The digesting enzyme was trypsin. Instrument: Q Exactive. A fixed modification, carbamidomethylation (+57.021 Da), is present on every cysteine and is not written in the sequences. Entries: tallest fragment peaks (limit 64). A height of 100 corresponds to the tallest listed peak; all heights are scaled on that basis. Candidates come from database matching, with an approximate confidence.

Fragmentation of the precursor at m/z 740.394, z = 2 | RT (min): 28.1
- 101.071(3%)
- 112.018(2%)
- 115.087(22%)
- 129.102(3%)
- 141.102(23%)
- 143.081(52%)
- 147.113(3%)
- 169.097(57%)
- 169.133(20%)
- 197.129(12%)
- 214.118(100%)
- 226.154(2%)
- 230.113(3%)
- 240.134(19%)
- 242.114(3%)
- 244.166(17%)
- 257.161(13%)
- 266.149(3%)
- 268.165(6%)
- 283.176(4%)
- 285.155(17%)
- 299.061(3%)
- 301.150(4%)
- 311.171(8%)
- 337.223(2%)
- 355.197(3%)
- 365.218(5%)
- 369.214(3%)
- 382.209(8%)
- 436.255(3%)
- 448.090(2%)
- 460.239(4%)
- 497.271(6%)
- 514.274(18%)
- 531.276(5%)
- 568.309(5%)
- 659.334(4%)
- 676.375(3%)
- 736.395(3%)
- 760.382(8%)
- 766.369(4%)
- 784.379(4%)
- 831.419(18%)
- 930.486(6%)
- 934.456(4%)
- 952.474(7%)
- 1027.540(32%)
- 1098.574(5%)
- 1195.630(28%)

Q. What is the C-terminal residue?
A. That is lysine (K).

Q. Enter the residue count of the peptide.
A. 16 amino acid residues.

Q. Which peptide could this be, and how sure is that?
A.
#1 AAAAPAPVATQASEPK 99%

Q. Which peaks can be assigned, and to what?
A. 101.071 imm. Q, 115.087 a2, 129.102 y1-H2O, 141.102 int AP-CO, 143.081 b2, 147.113 y1, 169.097 int AP, 169.133 int PV-CO, 197.129 int PV, 214.118 b3, 226.154 y2-H2O, 230.113 int TQ, 240.134 int AAP, 244.166 y2, 257.161 a4, 266.149 int PAP, 268.165 int APV, 285.155 b4, 301.150 int ATQ, 311.171 int AAAP, 355.197 y3-H2O, 365.218 int PAPV, 369.214 int PVAT, 382.209 b5, 436.255 int PAPVA, 460.239 y4, 497.271 int PVATQ, 514.274 y10++, 531.276 y5, 568.309 int PVATQA, 659.334 y6, 760.382 y7, 831.419 y8, 930.486 y9, 1027.540 y10, 1098.574 y11, 1195.630 y12

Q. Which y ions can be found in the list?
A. y1, y2, y4, y5, y6, y7, y8, y9, y10, y11 and y12.

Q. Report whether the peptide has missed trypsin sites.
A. There are none.

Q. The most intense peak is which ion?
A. It is b3 at m/z 214.118: the first 3 residues (AAA), charge 1+.

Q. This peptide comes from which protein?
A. DUF3464 domain-containing protein (Synpcc7942_2300, Q31KT9), residues 23 to 38.